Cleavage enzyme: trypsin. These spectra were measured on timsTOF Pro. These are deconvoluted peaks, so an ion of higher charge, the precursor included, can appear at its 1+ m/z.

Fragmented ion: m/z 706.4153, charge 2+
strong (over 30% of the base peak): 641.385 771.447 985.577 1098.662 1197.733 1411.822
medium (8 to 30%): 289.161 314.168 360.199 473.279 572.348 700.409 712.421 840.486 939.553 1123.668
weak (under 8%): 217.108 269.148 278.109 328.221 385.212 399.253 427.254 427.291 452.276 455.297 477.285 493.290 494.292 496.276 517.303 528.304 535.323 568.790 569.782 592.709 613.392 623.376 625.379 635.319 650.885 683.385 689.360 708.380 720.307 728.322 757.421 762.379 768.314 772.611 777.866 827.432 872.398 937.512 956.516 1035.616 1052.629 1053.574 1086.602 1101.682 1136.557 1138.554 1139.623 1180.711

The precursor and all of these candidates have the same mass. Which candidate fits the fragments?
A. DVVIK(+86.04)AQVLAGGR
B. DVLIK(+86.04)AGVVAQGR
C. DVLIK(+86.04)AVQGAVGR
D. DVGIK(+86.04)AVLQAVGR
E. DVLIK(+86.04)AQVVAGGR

Candidate A: DVVIK(+86.04)AQVLAGGR. Matching the b and y ions to the spectrum gives 18 for A, 5 for B, 4 for C, 3 for D and 8 for E.

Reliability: strong
Assigned peaks: y3 289.161; b3 314.168; int. IK(+86.04) 328.221; y4 360.199; b4 427.254; int. VIK(+86.04) 427.291; y5 473.279; y9^2 493.290; y6 572.348; a5 613.392; b5-H2O 623.376; b5 641.385; y7-NH3 683.385; y7 700.409; b6 712.421; y8 771.447; b7 840.486; b8 939.553; y9 985.577; b9-NH3 1035.616; b9 1052.629; y10 1098.662; b10 1123.668; y11 1197.733; parent 1411.822